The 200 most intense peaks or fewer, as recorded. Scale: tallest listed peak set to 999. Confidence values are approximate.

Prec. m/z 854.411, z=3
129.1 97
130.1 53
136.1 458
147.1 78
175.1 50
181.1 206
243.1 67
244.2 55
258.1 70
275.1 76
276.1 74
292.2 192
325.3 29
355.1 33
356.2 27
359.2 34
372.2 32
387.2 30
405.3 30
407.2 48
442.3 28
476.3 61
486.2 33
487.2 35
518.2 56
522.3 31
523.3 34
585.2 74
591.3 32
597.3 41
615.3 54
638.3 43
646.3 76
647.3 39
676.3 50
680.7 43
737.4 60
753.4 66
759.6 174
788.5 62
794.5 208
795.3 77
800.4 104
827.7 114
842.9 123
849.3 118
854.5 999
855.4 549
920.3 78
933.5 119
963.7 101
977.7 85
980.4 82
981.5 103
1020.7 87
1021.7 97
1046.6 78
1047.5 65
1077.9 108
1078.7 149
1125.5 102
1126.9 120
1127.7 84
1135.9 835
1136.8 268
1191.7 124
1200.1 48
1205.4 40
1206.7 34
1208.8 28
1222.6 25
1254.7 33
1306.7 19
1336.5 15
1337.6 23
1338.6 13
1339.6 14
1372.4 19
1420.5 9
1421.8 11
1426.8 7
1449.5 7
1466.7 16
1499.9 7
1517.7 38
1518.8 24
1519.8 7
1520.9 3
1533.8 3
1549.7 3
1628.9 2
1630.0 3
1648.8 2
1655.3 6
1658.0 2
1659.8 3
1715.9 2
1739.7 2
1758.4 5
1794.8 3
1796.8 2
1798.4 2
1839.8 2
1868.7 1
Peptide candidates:
  YQDDNSLAHPNLFIEKAEAEEK | 99%
PTMs: none; Theoretical neutral mass: 2560.2082 Da; Backbone bonds with an ion: 16 of 21; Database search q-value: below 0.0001; Protein match: Serine/Arginine-related protein 53 (Rsrc1, Q9DBU6); Residues: 294-315
Peak identities:
129.1	y1-H2O
136.1	immonium Y
147.1	y1
258.1	y2-H2O
275.1	b2-NH3
292.2	b2
387.2	y3-H2O
405.3	y3
407.2	b3
476.3	y4
522.3	b4
597.3	y10++
676.3	y6
759.6	y13++
800.4	y21+++
827.7	y14++
920.3	y16++
933.5	y8
963.7	y17++
1020.7	y18++
1046.6	y9
1047.5	y9 M+1
1077.9	y19++
1126.9	y20-H2O++ or y20-NH3++
1135.9	y20++
1306.7	y11
1517.7	y13
1518.8	y13 M+1

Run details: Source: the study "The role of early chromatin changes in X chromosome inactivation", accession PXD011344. The sample was obtained from Mus musculus. Nuclear extracts, anti-FLAG M2 magnetic bead IP, on-bead trypsin/LysC digestion, C18 StageTip desalting; nano-LC on 50 cm C18 column, 100 min gradient, Orbitrap Fusion with HCD fragmentation and ion trap MS2; label-free quantification. Experimental condition: strain: TX1072 female embryonic stem cell line or derived clone; material: embryonic stem cell nuclear extract; extract: anti-FLAG immunoprecipitation, on-bead digest. The proteins underwent trypsin digestion. Note that the data were acquired on Orbitrap Fusion with HCD fragmentation. Fragment m/z values are accurate only to about 0.5.